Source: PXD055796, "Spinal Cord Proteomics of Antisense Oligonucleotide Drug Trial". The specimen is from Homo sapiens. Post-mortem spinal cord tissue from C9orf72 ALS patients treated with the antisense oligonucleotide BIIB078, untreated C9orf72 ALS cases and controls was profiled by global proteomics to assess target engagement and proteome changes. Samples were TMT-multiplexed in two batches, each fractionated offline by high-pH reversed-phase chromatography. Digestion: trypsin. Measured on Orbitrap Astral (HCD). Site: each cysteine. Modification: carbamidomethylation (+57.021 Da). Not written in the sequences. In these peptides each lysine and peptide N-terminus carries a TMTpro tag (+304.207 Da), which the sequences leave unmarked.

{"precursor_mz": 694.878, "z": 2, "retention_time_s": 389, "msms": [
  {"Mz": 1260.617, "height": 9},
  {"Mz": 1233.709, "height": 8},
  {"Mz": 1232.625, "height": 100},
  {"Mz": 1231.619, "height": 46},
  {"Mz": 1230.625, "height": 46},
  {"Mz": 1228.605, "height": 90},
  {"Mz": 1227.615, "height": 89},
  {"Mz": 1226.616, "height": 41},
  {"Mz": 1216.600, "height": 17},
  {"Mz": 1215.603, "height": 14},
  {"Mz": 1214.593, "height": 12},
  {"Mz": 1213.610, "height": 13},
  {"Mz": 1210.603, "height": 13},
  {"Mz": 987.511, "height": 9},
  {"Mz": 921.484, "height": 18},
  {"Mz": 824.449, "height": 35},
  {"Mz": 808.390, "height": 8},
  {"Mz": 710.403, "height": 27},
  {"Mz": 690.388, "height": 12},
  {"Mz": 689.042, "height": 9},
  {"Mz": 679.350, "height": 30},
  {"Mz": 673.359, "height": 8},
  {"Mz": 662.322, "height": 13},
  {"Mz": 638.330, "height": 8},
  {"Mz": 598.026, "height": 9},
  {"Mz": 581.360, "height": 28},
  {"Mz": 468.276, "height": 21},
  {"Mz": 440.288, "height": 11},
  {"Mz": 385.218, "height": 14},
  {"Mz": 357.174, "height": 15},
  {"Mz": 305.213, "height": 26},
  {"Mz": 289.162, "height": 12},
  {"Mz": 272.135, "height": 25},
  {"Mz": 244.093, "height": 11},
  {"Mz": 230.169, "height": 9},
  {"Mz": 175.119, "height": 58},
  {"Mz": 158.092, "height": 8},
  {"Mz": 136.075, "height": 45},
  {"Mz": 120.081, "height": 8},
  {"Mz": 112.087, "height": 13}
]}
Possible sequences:
#1 YLENYLNR | confident, 99%
Chemical formula: C57[13C]7H98N14[15N]2O18
Matched intensity: 42%
Protein match: Phospholipase D2 (PLD2, O14939)
Position in protein: 165-172
Organism: Homo sapiens
Neutral mass: 1387.741 Da
Stretches of unproven order: none
Fragment assignments: immonium R-17 = 112.087 | immonium Y = 136.075 | y1-17 = 158.092 | y1 = 175.119 | y2-17 = 272.135 | y2 = 289.162 | whole tag = 305.213 | int. LEN = 357.174 | y3-17 = 385.218 | a1 = 440.288 | b1 = 468.276 | b2 = 581.360 | y5-17 = 662.322 | y5 = 679.350 | b3 = 710.403 | y6 = 808.390 | b4 = 824.449 | y7 = 921.484 | b5 = 987.511